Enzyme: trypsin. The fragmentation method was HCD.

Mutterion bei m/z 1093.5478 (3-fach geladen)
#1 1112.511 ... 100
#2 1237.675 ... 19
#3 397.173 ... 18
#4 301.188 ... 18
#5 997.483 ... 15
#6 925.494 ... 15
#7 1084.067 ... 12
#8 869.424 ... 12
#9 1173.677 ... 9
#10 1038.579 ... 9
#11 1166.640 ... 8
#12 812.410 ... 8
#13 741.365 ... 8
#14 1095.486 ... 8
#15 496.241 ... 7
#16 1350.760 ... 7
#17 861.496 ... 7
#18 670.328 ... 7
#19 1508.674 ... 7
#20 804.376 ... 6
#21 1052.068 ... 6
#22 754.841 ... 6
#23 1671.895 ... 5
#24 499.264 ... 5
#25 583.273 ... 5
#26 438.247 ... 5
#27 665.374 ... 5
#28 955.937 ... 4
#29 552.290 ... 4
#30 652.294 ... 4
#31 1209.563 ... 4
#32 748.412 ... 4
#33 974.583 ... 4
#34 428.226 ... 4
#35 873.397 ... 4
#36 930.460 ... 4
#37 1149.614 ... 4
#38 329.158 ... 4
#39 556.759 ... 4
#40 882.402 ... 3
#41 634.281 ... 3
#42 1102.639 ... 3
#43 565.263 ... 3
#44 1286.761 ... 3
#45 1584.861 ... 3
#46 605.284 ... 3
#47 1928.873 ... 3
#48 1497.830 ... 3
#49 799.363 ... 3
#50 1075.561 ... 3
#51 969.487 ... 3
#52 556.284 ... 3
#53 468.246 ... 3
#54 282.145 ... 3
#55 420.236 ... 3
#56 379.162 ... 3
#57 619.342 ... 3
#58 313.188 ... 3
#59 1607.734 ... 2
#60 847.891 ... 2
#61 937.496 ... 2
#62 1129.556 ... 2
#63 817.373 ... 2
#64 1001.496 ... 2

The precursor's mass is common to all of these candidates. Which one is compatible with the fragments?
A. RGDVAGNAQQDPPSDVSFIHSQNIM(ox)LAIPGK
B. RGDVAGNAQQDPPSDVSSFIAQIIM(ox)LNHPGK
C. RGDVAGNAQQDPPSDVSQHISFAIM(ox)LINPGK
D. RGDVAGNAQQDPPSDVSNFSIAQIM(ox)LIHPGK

Which one? B, RGDVAGNAQQDPPSDVSSFIAQIIM(ox)LNHPGK.

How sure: 0.99
Peak assignments:
301.19 → y_3
438.25 → y_4
552.29 → y_5
665.37 → y_6
812.41 → y_7
925.49 → y_8
1038.58 → y_9
1166.64 → y_10
1237.68 → y_11
619.34 → y_11^2+
1350.76 → y_12
1497.83 → y_13
1584.86 → y_14
1671.90 → y_15
1084.07 → y_20^2+
329.16 → b_3
428.23 → b_4
499.26 → b_5
556.28 → b_6
670.33 → b_7
741.37 → b_8
869.42 → b_9
997.48 → b_10
1112.51 → b_11
556.76 → b_11^2+
1209.56 → b_12
605.28 → b_12^2+
1508.67 → b_15
754.84 → b_15^2+
1607.73 → b_16
804.38 → b_16^2+
847.89 → b_17^2+
1928.87 → b_19
420.24 → y_4-18
748.41 → y_7-64
861.50 → y_8-64
974.58 → y_9-64
1102.64 → y_10-64
1149.61 → y_10-17
1173.68 → y_11-64
1286.76 → y_12-64
1052.07 → y_20-64^2+
1075.56 → y_20-17^2+
1095.49 → b_11-17
882.40 → b_18-18^2+
955.94 → b_19-18^2+
969.49 → a_10
282.15 → PPS internal
313.19 → IAQ internal
397.17 → DPPS internal
496.24 → PPSDV internal
583.27 → PPSDVS internal